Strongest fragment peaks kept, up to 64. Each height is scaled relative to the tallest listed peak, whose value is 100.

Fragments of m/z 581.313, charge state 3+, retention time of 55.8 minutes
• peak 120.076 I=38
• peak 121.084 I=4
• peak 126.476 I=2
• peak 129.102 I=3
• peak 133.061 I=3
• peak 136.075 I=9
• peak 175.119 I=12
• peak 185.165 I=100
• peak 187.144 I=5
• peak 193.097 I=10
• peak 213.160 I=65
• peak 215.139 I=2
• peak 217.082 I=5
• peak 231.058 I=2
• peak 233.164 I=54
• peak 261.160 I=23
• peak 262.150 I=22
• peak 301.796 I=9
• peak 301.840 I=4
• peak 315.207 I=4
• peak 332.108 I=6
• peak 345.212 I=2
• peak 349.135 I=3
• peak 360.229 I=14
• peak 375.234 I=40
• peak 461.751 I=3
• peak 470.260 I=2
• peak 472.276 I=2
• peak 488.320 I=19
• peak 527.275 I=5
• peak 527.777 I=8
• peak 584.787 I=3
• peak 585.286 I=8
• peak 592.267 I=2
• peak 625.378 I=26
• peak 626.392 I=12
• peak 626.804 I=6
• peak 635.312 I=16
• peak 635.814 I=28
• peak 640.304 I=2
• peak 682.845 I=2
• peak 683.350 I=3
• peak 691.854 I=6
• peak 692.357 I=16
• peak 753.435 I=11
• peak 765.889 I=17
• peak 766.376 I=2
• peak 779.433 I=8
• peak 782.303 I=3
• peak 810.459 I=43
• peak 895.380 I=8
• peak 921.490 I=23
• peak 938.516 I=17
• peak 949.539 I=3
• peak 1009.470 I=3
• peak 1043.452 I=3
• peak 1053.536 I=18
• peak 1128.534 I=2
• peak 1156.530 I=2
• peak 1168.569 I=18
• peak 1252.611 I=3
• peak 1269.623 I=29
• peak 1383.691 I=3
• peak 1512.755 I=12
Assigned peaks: 185.165 a2, 213.160 b2, 233.164 int(LF-CO), 810.459 y7, 375.234 y3, 1269.623 y11, 625.378 y5, 261.160 int(LF), 921.490 y8-NH3, 262.150 y2, 488.320 y4, 1053.536 y9, 1168.569 y10, 938.516 y8, 635.312 y11(2+), 360.229 b3, 1512.755 y13-NH3, 175.119 y1, 753.435 y6, 691.854 y12(2+), 332.108 int(TDD), 626.804 y11-NH3(2+), 217.082 int(TD), 187.144 int(LT-CO), 527.275 y9(2+), 584.787 y10(2+), 215.139 int(LT), 682.845 y12-H2O(2+)
Best hit: VLFLTDDQGQHILSR
Chance of being right: 99%
PTMs: none
Calculated monoisotopic mass: 1740.9159 Da
Explained intensity: 72%
Source protein: Importin N-terminal domain-containing protein (SMACR_04482, A0A8S9A044)
Stretches of unproven order: V1-L2

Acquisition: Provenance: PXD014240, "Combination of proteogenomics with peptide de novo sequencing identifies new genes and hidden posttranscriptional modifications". Species: Sordaria macrospora. The sample: strain: R19027 (wild type); genotype: wild type; genome: PRJNA391581; material: mycelium; time: 7 days; medium: BMM liquid medium; method: trypsin digestion, pH 8. Enzyme: trypsin.